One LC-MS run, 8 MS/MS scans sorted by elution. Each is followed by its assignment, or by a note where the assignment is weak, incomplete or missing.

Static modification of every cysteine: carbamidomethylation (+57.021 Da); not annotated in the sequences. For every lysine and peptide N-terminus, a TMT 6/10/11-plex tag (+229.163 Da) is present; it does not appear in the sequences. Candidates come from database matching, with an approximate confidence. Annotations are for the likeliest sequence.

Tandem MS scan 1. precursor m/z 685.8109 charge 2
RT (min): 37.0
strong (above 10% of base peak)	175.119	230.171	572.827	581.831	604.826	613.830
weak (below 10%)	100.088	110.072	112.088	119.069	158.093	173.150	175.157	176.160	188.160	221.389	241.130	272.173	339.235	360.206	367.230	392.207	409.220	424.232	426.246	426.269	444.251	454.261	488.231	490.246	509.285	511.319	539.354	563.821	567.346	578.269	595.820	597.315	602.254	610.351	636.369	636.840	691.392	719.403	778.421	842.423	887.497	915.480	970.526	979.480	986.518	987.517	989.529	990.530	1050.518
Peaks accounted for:
110.072  H immonium
112.088  R-NH3 immonium
158.093  y1-NH3
175.119  y1
230.171  tag ion
339.235  a1
367.230  b1
392.207  b5-H3PO4(2+)
426.246  y4-CH4SO
426.269  a2
454.261  b2
490.246  y4
539.354  a3
567.346  b3
636.369  b4-H3PO4
Top hit: HSIS[+79.9663]M[+15.9949]PAM[+15.9949]R
Posterior probability: 0.99
Formula: C50[13C]4H93N15[15N]O19PS2

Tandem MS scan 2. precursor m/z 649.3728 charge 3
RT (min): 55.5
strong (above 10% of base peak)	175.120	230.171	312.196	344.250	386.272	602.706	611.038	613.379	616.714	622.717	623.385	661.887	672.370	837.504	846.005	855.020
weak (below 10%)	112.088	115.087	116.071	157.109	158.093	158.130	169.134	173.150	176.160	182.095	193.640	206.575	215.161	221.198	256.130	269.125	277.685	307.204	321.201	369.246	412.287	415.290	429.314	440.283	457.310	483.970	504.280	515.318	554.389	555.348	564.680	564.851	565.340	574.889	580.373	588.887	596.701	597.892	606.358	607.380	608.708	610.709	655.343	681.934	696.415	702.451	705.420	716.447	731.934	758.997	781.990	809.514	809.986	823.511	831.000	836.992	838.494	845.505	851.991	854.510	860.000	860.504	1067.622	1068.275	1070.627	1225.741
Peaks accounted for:
112.088  R-NH3 immonium
157.109  y1-H2O
158.093  y1-NH3
175.120  y1
193.640  b1(2+)
230.171  tag ion
256.130  internal PAS
277.685  b3(2+)
312.196  b4-H3PO4(2+)
386.272  b1
429.314  a2
440.283  b2-NH3
457.310  b2
504.280  y4
515.318  y7(2+)
554.389  internal PVK
564.851  y8(2+)
588.887  b7-H3PO4(2+)
613.379  y9(2+)
616.714  precursor-H3PO4(3+)
623.385  b4-H3PO4
655.343  y6-NH3
672.370  y6
696.415  y11-H3PO4(2+)
716.447  b10-H3PO4(2+)
731.934  y12-H3PO4(2+)
809.514  internal PVKPAS
837.504  b12-H3PO4(2+)
1225.741  y9
Top hit: RAPS[+79.9663]PVKPASLER
Posterior probability: 0.99
Formula: C77[13C]8H147N22[15N]2O25P; Protein: SH3 and multiple ankyrin repeat domains protein 3 (Shank3, Q4ACU6); Position in protein: 1574-1586; Taxon: Mus musculus

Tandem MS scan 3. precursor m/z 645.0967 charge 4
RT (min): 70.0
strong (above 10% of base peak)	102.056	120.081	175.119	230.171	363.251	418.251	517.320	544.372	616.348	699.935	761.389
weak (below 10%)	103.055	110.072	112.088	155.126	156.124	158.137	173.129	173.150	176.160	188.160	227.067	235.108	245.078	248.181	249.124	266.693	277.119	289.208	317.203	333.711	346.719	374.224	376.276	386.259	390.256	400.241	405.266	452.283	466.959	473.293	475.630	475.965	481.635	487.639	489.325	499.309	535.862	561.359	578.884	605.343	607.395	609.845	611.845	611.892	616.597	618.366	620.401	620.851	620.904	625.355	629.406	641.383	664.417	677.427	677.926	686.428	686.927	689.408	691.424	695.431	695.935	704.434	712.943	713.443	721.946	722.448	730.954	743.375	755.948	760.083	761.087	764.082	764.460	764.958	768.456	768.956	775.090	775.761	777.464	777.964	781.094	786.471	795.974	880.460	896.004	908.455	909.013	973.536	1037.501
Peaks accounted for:
102.056  E immonium
112.088  R-NH3 immonium
120.081  F immonium
175.119  y1
227.067  internal ED-H2O
230.171  tag ion
245.078  internal ED
249.124  internal FE-CO
266.693  y2(2+)
277.119  internal FE
289.208  a1
317.203  b1
363.251  y5(3+)
390.256  a2
400.241  b2-H2O
418.251  b2
489.325  a3
499.309  b3-H2O
517.320  b3
535.862  y5-NH3(2+)
544.372  y5(2+)
578.884  y6-H3PO4(2+)
629.406  y7-H3PO4(2+)
686.428  y8-H3PO4(2+)
686.927  y8-H3PO4(2+)+i
721.946  y9-H3PO4(2+)
722.448  y9-H3PO4(2+)+i
743.375  b5-H2O
761.389  b5
786.471  y10-H3PO4(2+)
880.460  a6
908.455  b6
1037.501  b7
Top hit: STVEDFEANTS[+79.9663]PTKKR
Posterior probability: 0.95
Formula: C100[13C]12H185N25[15N]3O38P; Protein: Protein FAM171B (Fam171b, Q14CH0); Position in protein: 782-797; Taxon: Mus musculus

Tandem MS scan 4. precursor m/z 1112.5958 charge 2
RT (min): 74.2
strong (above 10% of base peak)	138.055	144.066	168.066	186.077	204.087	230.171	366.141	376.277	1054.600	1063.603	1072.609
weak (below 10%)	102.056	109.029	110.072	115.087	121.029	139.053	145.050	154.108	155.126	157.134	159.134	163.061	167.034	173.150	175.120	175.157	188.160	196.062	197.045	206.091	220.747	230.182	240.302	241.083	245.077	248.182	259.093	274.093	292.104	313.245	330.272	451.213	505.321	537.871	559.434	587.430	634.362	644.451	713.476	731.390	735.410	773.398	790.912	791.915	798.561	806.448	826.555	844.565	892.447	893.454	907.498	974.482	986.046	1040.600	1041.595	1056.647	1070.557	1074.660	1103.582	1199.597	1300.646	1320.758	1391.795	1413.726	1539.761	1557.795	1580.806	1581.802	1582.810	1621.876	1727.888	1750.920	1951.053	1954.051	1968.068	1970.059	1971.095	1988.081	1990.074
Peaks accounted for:
102.056  E immonium
230.171  tag ion
376.277  y1
505.321  y2
559.434  a1
587.430  b1
634.362  y3
644.451  b2
713.476  b3-H3PO4
735.410  y4
806.448  y5
826.555  b4-H3PO4
907.498  y6
1056.647  b6-H3PO4
1063.603  precursor-H3PO4(2+)
1070.557  y7
1103.582  precursor-H2O(2+)
1199.597  y8
1300.646  y9
1320.758  b8-H3PO4
1391.795  b9-H3PO4
1413.726  y10
1621.876  b11-H3PO4
1750.920  b12-H3PO4
Top hit: KGS[+79.9663]ITEYTATEEK
Posterior probability: 0.98
Formula: C86[13C]12H162N18[15N]3O34P; Protein: BCL2/adenovirus E1B 19 kDa protein-interacting protein 2 (Bnip2, O54940); Position in protein: 112-124; Taxon: Mus musculus

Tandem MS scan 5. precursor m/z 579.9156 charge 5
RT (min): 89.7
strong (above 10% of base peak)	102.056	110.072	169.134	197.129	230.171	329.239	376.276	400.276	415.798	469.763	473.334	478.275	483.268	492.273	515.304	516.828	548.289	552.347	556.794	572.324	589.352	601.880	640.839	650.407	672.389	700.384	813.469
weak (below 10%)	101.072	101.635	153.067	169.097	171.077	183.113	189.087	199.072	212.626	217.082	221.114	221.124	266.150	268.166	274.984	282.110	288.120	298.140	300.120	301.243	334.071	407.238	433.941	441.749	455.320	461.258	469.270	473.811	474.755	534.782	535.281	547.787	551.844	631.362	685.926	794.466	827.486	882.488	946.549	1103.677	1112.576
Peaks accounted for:
101.072  Q immonium
102.056  E immonium
169.097  internal AP
169.134  internal PV-CO
189.087  internal SE-CO
197.129  internal PV
199.072  internal SE-H2O
217.082  internal SE
230.171  tag ion
268.166  internal APV
288.120  internal SEA
298.140  internal EAP
301.243  a1
329.239  b1
376.276  y1
400.276  b2
415.798  y3(2+)
433.941  y8(3+)
455.320  y2-H2O
473.334  y2
515.304  b3
516.828  y5(2+)
552.347  y6(2+)
572.324  b4
601.880  y7(2+)
631.362  internal ASDK
650.407  y8(2+)
672.389  a5
685.926  y9(2+)
700.384  b5
813.469  b6
827.486  internal PVASDK
882.488  b7-H3PO4
1103.677  y6
1112.576  b9-H3PO4
Top hit: VADGQIS[+79.9663]TEVSEAPVASDKPK
Posterior probability: 0.80
Not ruled out: VADGQIST[+79.9663]EVSEAPVASDKPK (prob. 0.15)
Localization is not certain.

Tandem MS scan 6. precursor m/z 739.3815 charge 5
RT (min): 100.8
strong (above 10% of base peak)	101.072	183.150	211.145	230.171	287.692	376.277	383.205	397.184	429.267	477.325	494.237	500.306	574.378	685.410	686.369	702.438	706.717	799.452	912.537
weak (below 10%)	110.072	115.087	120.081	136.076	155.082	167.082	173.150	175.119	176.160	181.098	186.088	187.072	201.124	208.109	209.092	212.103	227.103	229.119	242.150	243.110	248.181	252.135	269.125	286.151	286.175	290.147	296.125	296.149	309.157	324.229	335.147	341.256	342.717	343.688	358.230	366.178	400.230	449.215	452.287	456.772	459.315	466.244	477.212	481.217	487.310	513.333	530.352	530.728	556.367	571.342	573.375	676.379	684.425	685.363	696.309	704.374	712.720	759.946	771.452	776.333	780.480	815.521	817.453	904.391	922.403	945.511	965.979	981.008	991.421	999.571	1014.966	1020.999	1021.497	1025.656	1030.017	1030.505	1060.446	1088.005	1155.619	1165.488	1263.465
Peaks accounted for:
101.072  Q immonium
110.072  H immonium
155.082  internal PG
183.150  internal PL-CO
186.088  internal GQ
187.072  internal AD
201.124  internal LS
209.092  internal PE-H2O
211.145  internal PL
212.103  internal PGG
227.103  internal PE
229.119  internal DL
230.171  tag ion
242.150  internal LQ
243.110  internal GGQ
252.135  internal PPG
269.125  internal PGGG
287.692  y3(2+)
309.157  internal PPGG
324.229  internal PLL
342.717  y4-H2O(2+)
358.230  b2
366.178  internal PPGGG
376.277  y1
397.184  internal PGGGQ
429.267  b3
452.287  internal QPLL
459.315  y2-H2O
477.325  y2
494.237  internal PPGGGQ
500.306  b4
513.333  y7(2+)
556.367  y3-H2O
571.342  b5
574.378  y3
684.425  y4-H2O
685.410  y4-NH3
686.369  b6
702.438  y4
759.946  y13(2+)
799.452  b7
815.521  y5
912.537  b8
999.571  b9
1014.966  b19-H2O(2+)
1025.656  y7
1088.005  b20(2+)
1155.619  b11-H3PO4
Top hit: GAAAADLLSSS[+79.9663]PESQHGGTQPPGGGQPLLQPTK
Posterior probability: 0.60
Not ruled out: GAAAADLLSS[+79.9663]SPESQHGGTQPPGGGQPLLQPTK (prob. 0.15); GAAAADLLSSSPES[+79.9663]QHGGTQPPGGGQPLLQPTK (prob. 0.10); GAAAADLLSSSPESQHGGT[+79.9663]QPPGGGQPLLQPTK (prob. 0.05)
Localization is not certain.
Protein: Tyrosine-protein phosphatase non-receptor type 23 (Ptpn23, Q6PB44); Position in protein: 1169-1201; Taxon: Mus musculus

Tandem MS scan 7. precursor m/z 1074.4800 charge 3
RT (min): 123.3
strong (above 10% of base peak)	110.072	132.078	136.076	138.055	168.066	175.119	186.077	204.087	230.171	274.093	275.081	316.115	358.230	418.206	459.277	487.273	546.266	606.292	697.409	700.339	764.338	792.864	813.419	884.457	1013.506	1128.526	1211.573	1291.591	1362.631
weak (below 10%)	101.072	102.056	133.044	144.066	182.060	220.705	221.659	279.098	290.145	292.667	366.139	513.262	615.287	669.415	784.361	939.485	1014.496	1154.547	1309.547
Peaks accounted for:
101.072  Q immonium
102.056  E immonium
133.044  C(cam) immonium
136.076  Y immonium
175.119  y1
230.171  tag ion
290.145  y2
316.115  internal DEA
358.230  b1
418.206  y3
459.277  a2
487.273  b2
546.266  y4
669.415  a4
697.409  b4
700.339  y6-CH4SO
764.338  y6
813.419  y7-CH4SO
884.457  y8-CH4SO
1013.506  y9-CH4SO
1128.526  y10-CH4SO
1154.547  b9-H3PO4
1211.573  b10-H3PO4
1291.591  y11-CH4SO
1309.547  b10
1362.631  y12-CH4SO
Top hit: QEPLGS[+79.9663]DSEGVNCLAYDEAIM[+15.9949]AQQDR
Posterior probability: 0.60
Not ruled out: QEPLGSDS[+79.9663]EGVNCLAYDEAIM[+15.9949]AQQDR (prob. 0.30)
Localization is not certain.
Protein: Ubiquitin thioesterase OTUB1 (Otub1, Q7TQI3); Position in protein: 11-36; Taxon: Mus musculus

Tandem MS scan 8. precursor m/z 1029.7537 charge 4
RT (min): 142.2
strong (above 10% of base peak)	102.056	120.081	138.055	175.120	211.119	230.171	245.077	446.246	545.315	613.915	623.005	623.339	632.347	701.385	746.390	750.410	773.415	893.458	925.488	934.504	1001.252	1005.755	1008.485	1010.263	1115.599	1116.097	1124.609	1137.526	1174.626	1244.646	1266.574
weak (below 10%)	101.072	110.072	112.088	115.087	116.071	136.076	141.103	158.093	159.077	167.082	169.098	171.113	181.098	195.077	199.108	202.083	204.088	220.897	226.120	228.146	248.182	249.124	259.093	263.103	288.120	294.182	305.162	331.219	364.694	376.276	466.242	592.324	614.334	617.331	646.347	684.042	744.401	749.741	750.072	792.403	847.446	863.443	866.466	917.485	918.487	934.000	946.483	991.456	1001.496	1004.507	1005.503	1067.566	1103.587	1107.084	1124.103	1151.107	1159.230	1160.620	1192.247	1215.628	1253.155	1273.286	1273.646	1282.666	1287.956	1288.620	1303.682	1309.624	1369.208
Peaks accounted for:
101.072  Q immonium
102.056  E immonium
112.088  R-NH3 immonium
120.081  F immonium
141.103  internal AP-CO
158.093  y1-NH3
159.077  internal TG
169.098  internal AP
171.113  internal PT-CO
175.120  y1
181.098  internal PT-H2O
199.108  internal PT
202.083  internal SN
228.146  internal AR
230.171  tag ion
245.077  internal DE
249.124  internal FT
259.093  internal EE
263.103  internal FD
288.120  internal TGE
305.162  y2-NH3
331.219  b1
446.246  b2
466.242  internal PPRD
545.315  b3
592.324  y5
614.334  b4-H2O
623.005  y17(3+)
623.339  y17(3+)+i
632.347  b4
701.385  y13(2+)
746.390  b5
792.403  y7
863.443  y8
893.458  b6
925.488  y17-NH3(2+)
934.000  y17(2+)
934.504  y17(2+)+i
946.483  y9-H2O
991.456  b7-NH3
1008.485  b7
1124.103  y21-H3PO4(2+)
1124.609  y21-H3PO4(2+)+i
1137.526  b8
1174.626  y11
1266.574  b9
Top hit: TDVSNFDEEFTGEAPTLS[+79.9663]PPRDARPLTAAEQAAFR
Posterior probability: 0.75
Not ruled out: TDVSNFDEEFTGEAPT[+79.9663]LSPPRDARPLTAAEQAAFR (prob. 0.20); TDVSNFDEEFT[+79.9663]GEAPTLSPPRDARPLTAAEQAAFR (prob. 0.05)
Localization is not certain.
Protein: Serine/threonine-protein kinase N1 (Pkn1, P70268); Position in protein: 903-937; Taxon: Mus musculus

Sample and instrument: Species: Mus musculus. Experimental condition: method: TMT labelled, phosphopeptide enrichment, LC-MS/MS. The protein sample was treated with trypsin for digestion. The method of fragmentation was HCD.